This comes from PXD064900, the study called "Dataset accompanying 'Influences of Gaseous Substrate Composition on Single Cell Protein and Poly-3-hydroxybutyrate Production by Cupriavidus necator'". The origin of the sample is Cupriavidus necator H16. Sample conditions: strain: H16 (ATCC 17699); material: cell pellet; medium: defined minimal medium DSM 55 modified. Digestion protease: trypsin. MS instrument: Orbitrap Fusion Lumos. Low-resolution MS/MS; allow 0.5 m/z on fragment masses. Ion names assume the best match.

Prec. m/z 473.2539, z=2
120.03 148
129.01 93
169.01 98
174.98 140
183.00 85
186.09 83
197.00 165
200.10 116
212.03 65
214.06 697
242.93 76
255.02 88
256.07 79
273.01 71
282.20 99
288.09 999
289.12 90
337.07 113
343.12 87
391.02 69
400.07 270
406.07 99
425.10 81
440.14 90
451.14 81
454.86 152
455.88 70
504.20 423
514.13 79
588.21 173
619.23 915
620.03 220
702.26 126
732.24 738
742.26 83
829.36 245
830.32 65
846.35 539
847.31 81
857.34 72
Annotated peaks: y1 +R at 174.98 | y2 +I at 288.09 | y4 +TD at 504.20 | y5 +D at 619.23 | y6 +I at 732.24 | y7 +N at 846.35 | b2 +VN at 214.06 | y7-NH3 at 829.36 | b2-NH3 at 197.00 | b4-NH3 at 425.10 | a2 at 186.09 | y7-NH3 13C at 830.32 | y7 13C at 847.31
Best hit: VNIDTDIR, secure
Elemental formula: C39H68N12O15
Calculated monoisotopic mass: 944.4927 Da
Precursor error: +0.6 ppm
Intensity explained: 64%
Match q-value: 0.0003
Residues whose order the peaks leave open: T5-D6